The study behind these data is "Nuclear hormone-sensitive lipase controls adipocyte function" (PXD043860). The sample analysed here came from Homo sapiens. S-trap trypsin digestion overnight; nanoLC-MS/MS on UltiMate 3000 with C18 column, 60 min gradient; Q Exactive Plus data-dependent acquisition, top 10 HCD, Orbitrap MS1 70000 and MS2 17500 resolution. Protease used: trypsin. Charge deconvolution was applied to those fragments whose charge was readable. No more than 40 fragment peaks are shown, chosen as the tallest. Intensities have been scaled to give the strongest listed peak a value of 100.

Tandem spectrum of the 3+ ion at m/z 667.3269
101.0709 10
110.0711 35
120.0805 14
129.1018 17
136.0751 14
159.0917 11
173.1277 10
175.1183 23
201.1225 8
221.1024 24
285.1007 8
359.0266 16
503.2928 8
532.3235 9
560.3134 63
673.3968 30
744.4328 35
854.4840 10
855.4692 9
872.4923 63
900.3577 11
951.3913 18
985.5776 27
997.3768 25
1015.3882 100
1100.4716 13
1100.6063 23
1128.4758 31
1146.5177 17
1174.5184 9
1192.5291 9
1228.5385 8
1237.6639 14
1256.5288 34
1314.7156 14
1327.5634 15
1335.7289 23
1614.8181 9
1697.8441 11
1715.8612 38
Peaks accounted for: 175.12 -> y1 +R, 503.29 -> y4 +TQV, 560.31 -> y5 +G, 673.40 -> y6 +L, 744.43 -> y7 +A, 872.49 -> y8 +Q, 985.58 -> y9 +I, 1100.61 -> y10 +D, 1237.66 -> y11 +H, 1614.82 -> y14 +TFE, 1715.86 -> y15 +T, 285.10 -> b2 +M[Oxidation]H, 900.36 -> b7, 1015.39 -> b8 +D, 1128.48 -> b9 +I, 1256.53 -> b10 +Q, 1327.56 -> b11 +A, 854.48 -> y8-H2O, 855.47 -> y8-NH3, 1697.84 -> y15-H2O, 221.10 -> b2-CH4SO, 951.39 -> b8-CH4SO, 997.38 -> b8-H2O, 1192.53 -> b10-CH4SO, 1228.54 -> a10, 101.07 -> Imm-Q, 110.07 -> Imm-H, 120.08 -> Imm-F
Match: M[Oxidation]HTTFEHDIQALGTQVR, almost certain, 98%
Cleavages seen: 11 of 16